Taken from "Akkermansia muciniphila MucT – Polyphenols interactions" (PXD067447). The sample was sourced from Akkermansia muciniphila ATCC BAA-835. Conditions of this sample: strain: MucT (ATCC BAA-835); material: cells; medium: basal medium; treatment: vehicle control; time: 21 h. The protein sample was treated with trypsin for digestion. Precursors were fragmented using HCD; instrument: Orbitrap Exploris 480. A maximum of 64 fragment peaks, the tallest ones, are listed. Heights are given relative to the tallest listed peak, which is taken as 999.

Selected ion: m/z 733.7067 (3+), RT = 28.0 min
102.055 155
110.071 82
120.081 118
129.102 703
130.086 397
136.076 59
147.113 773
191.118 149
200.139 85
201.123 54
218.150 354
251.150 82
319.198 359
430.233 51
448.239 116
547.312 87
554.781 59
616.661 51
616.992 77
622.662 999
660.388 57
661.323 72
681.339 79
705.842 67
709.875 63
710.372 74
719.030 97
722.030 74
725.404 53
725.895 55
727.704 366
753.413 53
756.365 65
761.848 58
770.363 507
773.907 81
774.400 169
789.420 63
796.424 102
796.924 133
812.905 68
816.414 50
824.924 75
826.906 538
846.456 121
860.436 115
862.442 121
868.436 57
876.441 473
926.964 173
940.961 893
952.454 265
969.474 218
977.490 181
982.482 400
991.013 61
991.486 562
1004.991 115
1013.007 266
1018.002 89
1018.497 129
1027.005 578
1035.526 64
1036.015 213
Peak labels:
622.662  y16^3
940.961  b16^2
147.113  y1
129.102  y1-18
1027.005  b18^2
991.486  b17^2
826.906  b14^2
770.363  b13^2
876.441  b15^2
982.482  b17-18^2
130.086  y1-17
727.704  parent-18^3
319.198  y3
218.150  y2
952.454  b8
102.055  imm(E)
191.118  a2
1018.497  b18-17^2
120.081  imm(F)
448.239  y4
1018.002  b18-18^2
547.312  y5
200.139  y2-18
773.907  y14^2
705.842  b12^2
554.781  b9^2
136.076  imm(Y)
761.848  b13-17^2
660.388  y6
201.123  y2-17
430.233  y4-18
Top hit: AFDYRAIDRSSQEIVETAK (0.99)
Mods: none; Bonds covered: 11 of 18; Order taken from the database: A1-D3, Y4-R5, A6-D8, S10-Q12